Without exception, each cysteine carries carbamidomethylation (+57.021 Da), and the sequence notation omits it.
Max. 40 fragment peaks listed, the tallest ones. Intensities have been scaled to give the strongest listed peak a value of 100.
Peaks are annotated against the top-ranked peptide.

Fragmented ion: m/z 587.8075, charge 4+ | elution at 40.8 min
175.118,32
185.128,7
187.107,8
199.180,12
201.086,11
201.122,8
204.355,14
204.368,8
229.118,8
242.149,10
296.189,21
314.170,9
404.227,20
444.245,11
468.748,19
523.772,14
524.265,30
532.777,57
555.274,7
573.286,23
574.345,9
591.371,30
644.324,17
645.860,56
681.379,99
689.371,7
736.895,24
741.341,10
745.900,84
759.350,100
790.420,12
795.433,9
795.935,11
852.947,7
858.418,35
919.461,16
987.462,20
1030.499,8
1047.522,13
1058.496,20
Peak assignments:
175.12: y1+
185.13: internal-AL
201.09: internal-EA
201.12: internal-DL-CO
229.12: internal-DL
242.15: internal-IQ
296.19: y4++
314.17: internal-LEA
404.23: y6++
444.25: b4+
468.75: y7++
523.77: y8-H2O++
524.27: y8-NH3++
532.78: y8++
555.27: b5-H2O+
573.29: b5+
574.35: y4-NH3+
591.37: y4+
644.32: b6+
645.86: y10++
681.38: y11++
689.37: y5-NH3+
736.90: y12-H2O++
741.34: b7-H2O+
745.90: y12++
759.35: b7+
790.42: y6-NH3+
795.43: y13++
795.94: y13++ iso1
852.95: y14++
858.42: b8+
919.46: y7-NH3+
987.46: b9+
1030.50: a10+
1047.52: y8-NH3+
1058.50: b10+
Interpretation: KSDLEAN[Deamidated]VEALIQETDFLRR - 0.99
Monoisotopic mass: 2347.2020 Da
Mass error: -0.5 ppm
Explained intensity: 96%
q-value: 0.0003
Residues whose order the peaks leave open: K1-L4, T15-D16, F17-R19

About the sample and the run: Material from Mus musculus was analysed. Sample conditions: treatment: anti-MCCA antibody pull-down. enzyme=trypsin. The spectra come from Q Exactive, and fragmentation was by HCD.